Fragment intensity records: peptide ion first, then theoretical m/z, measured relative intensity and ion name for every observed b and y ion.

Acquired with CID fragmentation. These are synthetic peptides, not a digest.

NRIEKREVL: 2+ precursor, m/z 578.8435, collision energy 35
271.151 | 4 b2
360.213 | 4 y3
384.235 | 3 b3
399.241 | 8 b6²⁺
443.771 | 14 y7²⁺
463.762 | 19 b7²⁺
513.278 | 100 b4
516.314 | 4 y4
521.822 | 15 y8²⁺
641.373 | 4 b5
644.409 | 41 y5
773.452 | 5 y6
886.536 | 9 y7
1025.585 | 5 b8

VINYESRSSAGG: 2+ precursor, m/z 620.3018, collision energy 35
204.098 | 7 y3
213.160 | 16 b2
291.130 | 4 y4
327.203 | 20 b3
378.162 | 10 y5
431.725 | 2 b7²⁺
457.204 | 3 y9²⁺
475.241 | 3 b8²⁺
490.266 | 20 b4
514.226 | 49 y10²⁺
518.757 | 11 b9²⁺
534.263 | 19 y6
554.275 | 67 b10²⁺
570.768 | 14 y11²⁺
582.786 | 59 b11²⁺
706.341 | 6 b6
750.338 | 60 y8
862.442 | 26 b7
913.401 | 43 y9
949.474 | 14 b8
1027.444 | 100 y10
1036.506 | 35 b9
1107.543 | 13 b10

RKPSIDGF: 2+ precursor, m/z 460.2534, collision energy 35
166.086 | 32 y1
223.108 | 100 y2
349.203 | 3 b6²⁺
377.714 | 14 b7²⁺
382.256 | 1 b3
451.219 | 73 y4
697.399 | 14 b6
754.421 | 14 b7

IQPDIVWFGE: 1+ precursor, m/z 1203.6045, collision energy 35
454.230 | 1 b4
538.230 | 7 y4
567.314 | 4 b5
637.298 | 3 y5
666.382 | 22 b6
750.382 | 2 y6
852.461 | 26 b7
962.462 | 100 y8
999.530 | 74 b8
1056.551 | 21 b9